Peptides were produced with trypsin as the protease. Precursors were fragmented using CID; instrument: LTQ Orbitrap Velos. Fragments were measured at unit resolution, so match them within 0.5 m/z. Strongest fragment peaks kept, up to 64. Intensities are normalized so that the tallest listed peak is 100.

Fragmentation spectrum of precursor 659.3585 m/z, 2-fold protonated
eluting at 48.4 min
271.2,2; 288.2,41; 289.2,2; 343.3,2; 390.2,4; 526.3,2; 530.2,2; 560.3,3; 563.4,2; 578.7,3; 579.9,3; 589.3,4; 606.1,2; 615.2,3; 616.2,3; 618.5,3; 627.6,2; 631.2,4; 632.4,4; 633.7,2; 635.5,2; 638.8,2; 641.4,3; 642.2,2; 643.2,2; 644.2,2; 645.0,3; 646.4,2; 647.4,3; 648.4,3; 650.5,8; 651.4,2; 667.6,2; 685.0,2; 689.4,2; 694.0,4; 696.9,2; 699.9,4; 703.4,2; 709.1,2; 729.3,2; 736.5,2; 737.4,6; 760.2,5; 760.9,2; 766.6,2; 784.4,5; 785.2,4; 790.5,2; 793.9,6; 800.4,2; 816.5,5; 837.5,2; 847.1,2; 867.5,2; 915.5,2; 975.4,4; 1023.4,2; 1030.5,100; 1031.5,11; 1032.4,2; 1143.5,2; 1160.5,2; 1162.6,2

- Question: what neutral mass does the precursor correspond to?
  Multiplying (m/z − 1.00728) by 2 gives a neutral mass of 1316.702 Da.

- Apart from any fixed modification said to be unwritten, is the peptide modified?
  Yes. The peptide carries the following: a TMT 6/10/11-plex tag on the N-terminus and N-ethylmaleimide on C4.

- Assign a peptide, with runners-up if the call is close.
  (tmt)-LSAC(nem)SVDIR
Posterior probability: 98%

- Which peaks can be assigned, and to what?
  y2 288.2, y5 589.3, y8 975.4, b5 816.5, b6 915.5, b7 1030.5, b8 1143.5, y2-17 271.2, y6-17 800.4, parent-18^2 650.5, b7 iso1 1031.5

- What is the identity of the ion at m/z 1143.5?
  m/z 1143.5 corresponds to b8, i.e. the first 8 residues (LSACSVDI), charge 1+.

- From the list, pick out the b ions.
  b5, b6, b7 and b8.